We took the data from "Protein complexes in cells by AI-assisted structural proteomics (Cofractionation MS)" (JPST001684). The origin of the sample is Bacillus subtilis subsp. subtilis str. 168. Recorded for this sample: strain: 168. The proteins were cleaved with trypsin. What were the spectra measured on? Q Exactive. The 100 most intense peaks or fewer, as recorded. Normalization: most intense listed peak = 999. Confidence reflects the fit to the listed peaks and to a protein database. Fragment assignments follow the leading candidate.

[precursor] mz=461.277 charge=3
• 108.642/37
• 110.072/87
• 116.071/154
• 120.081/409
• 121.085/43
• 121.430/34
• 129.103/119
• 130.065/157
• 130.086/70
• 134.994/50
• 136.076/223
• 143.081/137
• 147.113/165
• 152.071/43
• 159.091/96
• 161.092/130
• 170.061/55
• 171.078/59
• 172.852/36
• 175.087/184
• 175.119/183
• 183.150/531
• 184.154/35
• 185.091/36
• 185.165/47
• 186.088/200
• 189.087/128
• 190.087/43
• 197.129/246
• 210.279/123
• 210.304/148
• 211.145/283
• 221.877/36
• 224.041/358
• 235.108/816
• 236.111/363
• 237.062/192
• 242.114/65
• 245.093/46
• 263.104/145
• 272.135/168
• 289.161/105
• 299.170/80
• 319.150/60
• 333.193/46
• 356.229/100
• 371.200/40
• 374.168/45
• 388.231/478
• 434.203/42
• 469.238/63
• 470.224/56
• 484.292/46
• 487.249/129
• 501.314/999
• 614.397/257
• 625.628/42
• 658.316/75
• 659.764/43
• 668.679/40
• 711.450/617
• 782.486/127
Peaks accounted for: 175.119 = y1 +R; 289.161 = y2 +N; 388.231 = y3 +V; 501.314 = y4 +I; 614.397 = y5 +I; 711.450 = y6 +P; 356.229 = y6++; 782.486 = y7 +A; 189.087 = b2 +ST; 374.168 = b4 +AN; 487.249 = b5 +L; 272.135 = y2-NH3; 371.200 = y3-NH3; 484.292 = y4-NH3; 171.078 = b2-H2O; 242.114 = b3-H2O; 469.238 = b5-H2O; 470.224 = b5-NH3; 161.092 = a2; 299.170 = internal ANL
Top candidate: STANLLAPIIVNR
Estimated probability: 99%
Mods: none
Chemical formula: C61H108N18O18
Monoisotopic mass: 1380.8089 Da
Bond coverage: 10 of 12
Protein match: Flagellar assembly factor FliW (fliW, P96503)
Species: Bacillus subtilis
Neutral mass: 1380.809 Da
Order not fixed by the main ion series: S1-T2, A3-N4